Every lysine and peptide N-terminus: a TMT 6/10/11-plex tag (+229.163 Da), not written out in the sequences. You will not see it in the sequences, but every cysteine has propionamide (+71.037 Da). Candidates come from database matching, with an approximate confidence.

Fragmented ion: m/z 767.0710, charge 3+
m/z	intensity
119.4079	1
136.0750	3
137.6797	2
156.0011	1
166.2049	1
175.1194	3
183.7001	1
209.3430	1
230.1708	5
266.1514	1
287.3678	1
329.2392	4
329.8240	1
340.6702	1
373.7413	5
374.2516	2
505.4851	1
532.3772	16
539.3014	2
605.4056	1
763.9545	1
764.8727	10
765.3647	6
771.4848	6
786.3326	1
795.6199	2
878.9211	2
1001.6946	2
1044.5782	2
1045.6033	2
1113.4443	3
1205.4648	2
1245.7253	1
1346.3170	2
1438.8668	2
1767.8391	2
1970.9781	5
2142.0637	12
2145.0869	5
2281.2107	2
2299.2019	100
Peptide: VTLLDGSEYGCDVDKR
Conf.: 90%
Formula: C93[13C]8H165N23[15N]2O33S; Precursor mass error: -0.9 ppm; Share of listed intensity explained: 72%; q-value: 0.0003; Measured neutral mass: 2298.191 Da; Order taken from the database: T2-L3, L4-D5, G6-E8, Y9-D12, V13-D14
Peak labels: parent (2299.20); y2 (532.38); y11++ (764.87); b5 (771.48); y4++ (373.74); y15 (1970.98); tag ion (230.17); b1 (329.24); imm Y (136.08); y1 (175.12); b8 (1044.58); b14 (1767.84); y13++ (878.92)

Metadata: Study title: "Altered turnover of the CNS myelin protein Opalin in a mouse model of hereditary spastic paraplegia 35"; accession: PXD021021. Organism: Mus musculus. Enzymatic digestion was performed using trypsin. Acquisition instrument: LTQ Orbitrap Velos. The peak lists were processed by MaxQuant, which moves fragments of known charge to their 1+ m/z.